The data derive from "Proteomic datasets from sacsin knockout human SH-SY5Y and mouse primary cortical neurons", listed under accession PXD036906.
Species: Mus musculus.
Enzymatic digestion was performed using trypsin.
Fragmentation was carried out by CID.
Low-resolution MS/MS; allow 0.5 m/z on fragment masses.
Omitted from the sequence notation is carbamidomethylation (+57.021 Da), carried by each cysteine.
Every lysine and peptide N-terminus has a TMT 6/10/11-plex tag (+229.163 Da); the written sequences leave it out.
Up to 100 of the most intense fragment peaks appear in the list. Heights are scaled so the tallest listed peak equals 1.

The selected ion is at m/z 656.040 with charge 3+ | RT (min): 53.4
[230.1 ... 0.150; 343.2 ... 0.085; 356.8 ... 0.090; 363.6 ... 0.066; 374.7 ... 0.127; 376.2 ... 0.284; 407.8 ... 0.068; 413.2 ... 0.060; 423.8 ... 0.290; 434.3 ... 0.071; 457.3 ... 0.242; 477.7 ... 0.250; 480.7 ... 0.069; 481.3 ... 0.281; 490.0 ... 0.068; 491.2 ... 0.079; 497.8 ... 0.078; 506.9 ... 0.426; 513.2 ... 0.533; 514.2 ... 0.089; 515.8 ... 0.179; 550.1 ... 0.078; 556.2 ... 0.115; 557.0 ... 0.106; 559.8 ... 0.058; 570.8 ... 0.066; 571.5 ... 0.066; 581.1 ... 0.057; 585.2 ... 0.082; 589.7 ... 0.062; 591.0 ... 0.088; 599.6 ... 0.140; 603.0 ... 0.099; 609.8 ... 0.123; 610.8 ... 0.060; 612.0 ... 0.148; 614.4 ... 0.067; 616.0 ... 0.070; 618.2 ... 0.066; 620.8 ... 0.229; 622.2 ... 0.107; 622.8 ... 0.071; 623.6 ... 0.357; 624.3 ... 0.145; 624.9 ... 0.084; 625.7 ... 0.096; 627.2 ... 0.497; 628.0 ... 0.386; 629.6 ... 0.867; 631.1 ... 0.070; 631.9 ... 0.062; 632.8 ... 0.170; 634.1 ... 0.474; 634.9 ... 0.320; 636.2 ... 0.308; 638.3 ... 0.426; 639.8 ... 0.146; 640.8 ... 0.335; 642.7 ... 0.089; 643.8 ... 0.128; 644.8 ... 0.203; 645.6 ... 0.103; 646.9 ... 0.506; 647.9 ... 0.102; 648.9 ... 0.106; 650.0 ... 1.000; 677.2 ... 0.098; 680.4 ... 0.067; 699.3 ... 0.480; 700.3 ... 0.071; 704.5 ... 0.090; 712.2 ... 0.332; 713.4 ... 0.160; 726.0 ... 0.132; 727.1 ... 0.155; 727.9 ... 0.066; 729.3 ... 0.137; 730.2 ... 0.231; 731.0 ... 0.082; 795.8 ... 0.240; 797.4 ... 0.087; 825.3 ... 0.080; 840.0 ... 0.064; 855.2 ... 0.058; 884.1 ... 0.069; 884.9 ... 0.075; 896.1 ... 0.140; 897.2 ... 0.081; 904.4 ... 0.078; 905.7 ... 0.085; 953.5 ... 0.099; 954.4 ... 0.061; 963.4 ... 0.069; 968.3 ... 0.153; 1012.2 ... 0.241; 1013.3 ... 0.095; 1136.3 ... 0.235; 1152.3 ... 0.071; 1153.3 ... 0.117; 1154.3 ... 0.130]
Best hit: ILQDPTDVENVHK (0.99)
Modified residues: only the fixed ones | Formula: C81[13C]8H146N20[15N]2O27 | Species: Mus musculus
Annotation: p-H2O(3+) (650.0), y2 (513.2), b4 (699.3), y9(2+) (634.1), b7(2+) (506.9), y1 (376.2), y6(2+) (477.7), b12(2+) (795.8), b9(2+) (620.8), b8(2+) or a3 (556.2), y2 isotope (514.2), b1 (343.2), b7-H2O(2+) (497.8), b4 isotope (700.3), y4(2+) (363.6)